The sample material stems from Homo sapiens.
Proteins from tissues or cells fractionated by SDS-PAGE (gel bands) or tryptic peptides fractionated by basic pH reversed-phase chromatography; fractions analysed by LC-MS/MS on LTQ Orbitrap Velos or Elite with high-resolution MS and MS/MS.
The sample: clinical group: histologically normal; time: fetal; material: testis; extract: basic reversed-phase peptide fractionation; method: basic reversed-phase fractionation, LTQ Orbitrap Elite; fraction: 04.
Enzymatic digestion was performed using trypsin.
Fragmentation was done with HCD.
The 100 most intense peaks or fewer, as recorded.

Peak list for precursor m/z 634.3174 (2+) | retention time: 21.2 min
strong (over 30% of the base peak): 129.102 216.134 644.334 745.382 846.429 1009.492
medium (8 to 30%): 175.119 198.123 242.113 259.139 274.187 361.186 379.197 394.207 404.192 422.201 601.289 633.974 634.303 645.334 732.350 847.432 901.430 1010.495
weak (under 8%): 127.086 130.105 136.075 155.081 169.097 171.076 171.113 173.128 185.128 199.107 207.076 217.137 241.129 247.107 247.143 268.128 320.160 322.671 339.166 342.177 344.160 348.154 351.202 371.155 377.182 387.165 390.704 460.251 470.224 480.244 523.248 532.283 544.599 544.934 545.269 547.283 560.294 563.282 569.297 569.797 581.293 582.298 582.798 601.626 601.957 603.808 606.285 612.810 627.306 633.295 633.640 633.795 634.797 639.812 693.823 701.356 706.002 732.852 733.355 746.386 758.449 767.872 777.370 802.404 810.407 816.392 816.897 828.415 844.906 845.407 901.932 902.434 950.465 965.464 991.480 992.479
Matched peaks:
| m/z | ion |
|---|---|
| 175.119 | y1 +R |
| 274.187 | y2 +V |
| 460.251 | y4 +GE |
| 547.283 | y5 +S |
| 644.334 | y6 +P |
| 322.671 | y6 2+ |
| 745.382 | y7 +T |
| 846.429 | y8 +T |
| 1009.492 | y9 +Y |
| 569.297 | y10 2+ +K |
| 259.139 | b2 +[Carbamyl]-SK |
| 422.201 | b3 +Y |
| 523.248 | b4 +T |
| 627.306 | y6-NH3 |
| 828.415 | y8-H2O |
| 991.480 | y9-H2O |
| 560.294 | y10-H2O 2+ |
| 241.129 | b2-H2O |
| 242.113 | b2-NH3 |
| 404.192 | b3-H2O |
| 606.285 | b5-H2O |
| 394.207 | a3 |
| 171.113 | internal TP-CO |
| 199.107 | internal TP |
| 371.155 | internal PSGE |
| 470.224 | internal PSGEV |
| 136.075 | imm(Y) |
| 569.797 | y10 2+ isotope |
| 645.334 | y6 isotope |
| 746.386 | y7 isotope |
| 847.432 | y8 isotope |
| 992.479 | y9-H2O isotope |
| 1010.495 | y9 isotope |
Shortlist:
1) [Carbamyl]-SKYTTPSGEVR, 99%
Modified residues: carbamylation on the N-terminus | Calculated mass: 1266.6204 Da | Error: -0.1 ppm | Matched intensity: 56% | Backbone bonds with an ion: 9 of 10 | Neutral mass: 1266.620 Da